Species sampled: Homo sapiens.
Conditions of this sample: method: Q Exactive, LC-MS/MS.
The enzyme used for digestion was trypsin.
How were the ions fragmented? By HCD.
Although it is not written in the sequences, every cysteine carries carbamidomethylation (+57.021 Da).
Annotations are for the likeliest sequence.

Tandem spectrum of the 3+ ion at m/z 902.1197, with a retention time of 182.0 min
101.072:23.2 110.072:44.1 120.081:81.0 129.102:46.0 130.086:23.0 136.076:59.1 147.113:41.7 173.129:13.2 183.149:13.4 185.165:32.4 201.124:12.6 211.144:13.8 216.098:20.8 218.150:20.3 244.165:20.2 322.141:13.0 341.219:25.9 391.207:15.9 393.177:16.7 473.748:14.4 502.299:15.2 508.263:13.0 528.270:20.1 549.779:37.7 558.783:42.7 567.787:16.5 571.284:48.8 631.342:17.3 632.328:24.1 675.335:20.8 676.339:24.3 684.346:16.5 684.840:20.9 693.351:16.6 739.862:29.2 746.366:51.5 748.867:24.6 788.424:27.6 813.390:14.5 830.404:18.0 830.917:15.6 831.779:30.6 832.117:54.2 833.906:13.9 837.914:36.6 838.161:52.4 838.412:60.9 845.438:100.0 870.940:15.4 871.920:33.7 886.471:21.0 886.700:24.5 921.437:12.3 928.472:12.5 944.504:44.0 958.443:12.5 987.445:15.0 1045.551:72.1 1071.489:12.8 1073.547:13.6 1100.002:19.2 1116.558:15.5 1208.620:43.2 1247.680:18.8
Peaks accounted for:
845.44  b7
120.08  imm F
1045.55  y10
136.08  imm Y
746.37  y7
129.10  y1-H2O
110.07  imm H
944.50  y9
1208.62  y11
558.78  b10-H2O 2+
147.11  y1
871.92  b15-H2O 2+
739.86  b13-H2O 2+
788.42  b6
748.87  b13 2+
101.07  imm Q
130.09  y1-NH3
684.84  b12 2+
216.10  internal SQ
675.34  b5
218.15  y2
528.27  b4
830.40  b14 2+
631.34  y6
393.18  internal QYT
567.79  b10 2+
391.21  b3
1116.56  b10-H2O
502.30  y5
473.75  b8 2+
508.26  b9-H2O 2+
201.12  y2-NH3
928.47  b8-H2O
Possible identities:
1. [Carbamyl]-PIHHFLGTSTFSQYTVVDENAVAK [99%]
Mods: carbamylation on the N-terminus; Chemical formula: C122H182N32O38; Monoisotopic mass: 2703.3293 Da; Explained intensity: 59%; Bonds covered: 16 of 23; Source protein: All-trans-retinol dehydrogenase [NAD(+)] ADH1B (ADH1B, P00325); Residues: 137-160; Measured neutral mass: 2703.337 Da; Order not shown by the fragments: P1-H3, S9-T10, F11-S12, N20-V22